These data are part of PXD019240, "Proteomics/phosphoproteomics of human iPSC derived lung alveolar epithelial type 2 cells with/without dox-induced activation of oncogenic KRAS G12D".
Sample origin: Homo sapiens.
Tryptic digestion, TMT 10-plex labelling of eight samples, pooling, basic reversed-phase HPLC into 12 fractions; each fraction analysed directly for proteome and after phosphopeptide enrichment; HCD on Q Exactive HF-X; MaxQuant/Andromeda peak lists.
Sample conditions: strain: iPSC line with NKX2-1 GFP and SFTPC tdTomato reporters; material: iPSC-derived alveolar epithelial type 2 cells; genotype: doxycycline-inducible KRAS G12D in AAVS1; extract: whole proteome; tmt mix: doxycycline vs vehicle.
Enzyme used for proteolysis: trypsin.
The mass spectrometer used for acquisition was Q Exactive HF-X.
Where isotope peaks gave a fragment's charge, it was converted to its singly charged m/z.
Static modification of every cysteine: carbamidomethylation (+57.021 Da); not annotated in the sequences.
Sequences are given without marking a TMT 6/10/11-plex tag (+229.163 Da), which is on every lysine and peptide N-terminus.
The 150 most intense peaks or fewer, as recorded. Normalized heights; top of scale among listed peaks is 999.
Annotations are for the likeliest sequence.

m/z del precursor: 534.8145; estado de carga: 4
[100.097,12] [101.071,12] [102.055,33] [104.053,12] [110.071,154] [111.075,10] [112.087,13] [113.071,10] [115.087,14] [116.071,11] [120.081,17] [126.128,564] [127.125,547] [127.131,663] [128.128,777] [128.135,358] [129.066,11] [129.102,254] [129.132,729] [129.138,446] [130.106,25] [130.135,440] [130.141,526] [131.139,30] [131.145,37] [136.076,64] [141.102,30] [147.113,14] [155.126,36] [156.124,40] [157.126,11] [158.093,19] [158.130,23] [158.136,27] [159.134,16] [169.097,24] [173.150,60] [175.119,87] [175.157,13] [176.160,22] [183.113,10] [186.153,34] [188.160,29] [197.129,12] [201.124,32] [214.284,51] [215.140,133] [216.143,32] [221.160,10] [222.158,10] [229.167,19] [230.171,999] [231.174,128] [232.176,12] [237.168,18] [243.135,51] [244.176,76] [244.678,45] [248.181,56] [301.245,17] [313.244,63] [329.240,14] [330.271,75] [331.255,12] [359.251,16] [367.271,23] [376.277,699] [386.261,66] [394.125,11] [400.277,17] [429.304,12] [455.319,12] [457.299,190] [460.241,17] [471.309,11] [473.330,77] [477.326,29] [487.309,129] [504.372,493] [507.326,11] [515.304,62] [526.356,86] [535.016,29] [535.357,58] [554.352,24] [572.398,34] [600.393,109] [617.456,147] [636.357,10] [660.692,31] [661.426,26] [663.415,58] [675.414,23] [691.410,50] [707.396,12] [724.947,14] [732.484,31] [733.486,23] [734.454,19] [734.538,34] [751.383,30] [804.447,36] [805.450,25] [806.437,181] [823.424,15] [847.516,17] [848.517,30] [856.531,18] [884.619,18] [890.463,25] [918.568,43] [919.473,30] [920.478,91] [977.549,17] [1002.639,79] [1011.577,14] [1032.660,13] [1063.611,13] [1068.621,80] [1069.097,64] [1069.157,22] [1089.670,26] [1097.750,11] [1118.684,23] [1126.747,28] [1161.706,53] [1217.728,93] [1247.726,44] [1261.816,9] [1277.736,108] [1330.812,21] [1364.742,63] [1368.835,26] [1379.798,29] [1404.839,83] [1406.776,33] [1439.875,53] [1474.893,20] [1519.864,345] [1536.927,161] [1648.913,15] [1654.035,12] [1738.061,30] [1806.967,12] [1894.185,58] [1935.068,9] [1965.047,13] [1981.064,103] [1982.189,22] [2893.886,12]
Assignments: 376.277 (y(1) +K), 367.271 (y(2) 2+ +K), 1002.639 (y(5) +PGD), 1089.670 (y(6) +S), 1217.728 (y(8) +GA), 1330.812 (y(9) +I), 329.240 (b(1) +V), 400.277 (b(2) +A), 457.299 (b(3) +G), 554.352 (b(4) +P), 691.410 (b(5) +H), 806.437 (b(6) +D), 359.251 (y(1)-NH3), 301.245 (a(1)), 429.304 (a(3)), 526.356 (a(4)), 663.415 (a(5)), 1068.621 (p 2+), 110.071 (imm. H), 230.171 (intact tag), 126.128 (reporter ion), 127.125 (reporter ion), 127.131 (reporter ion), 128.128 (reporter ion), 128.135 (reporter ion), 129.132 (reporter ion), 129.138 (reporter ion), 130.135 (reporter ion), 130.141 (reporter ion), 131.139 (reporter ion), 131.145 (reporter ion), 111.075 (imm. H isotope), 231.174 (intact tag isotope), 232.176 (intact tag 2nd isotope)
ID: VAGPHDIGASPGDKK
Probability correct: 99%
Runners-up: none close
Mods: only the fixed ones
Calculated mass: 2135.2307 Da
From protein: DIS3-like exonuclease 2 (DIS3L2, Q8IYB7)
Taxon: Homo sapiens
Observed mass: 2135.229 Da
Order not fixed by the main ion series: G8-A9, P11-D13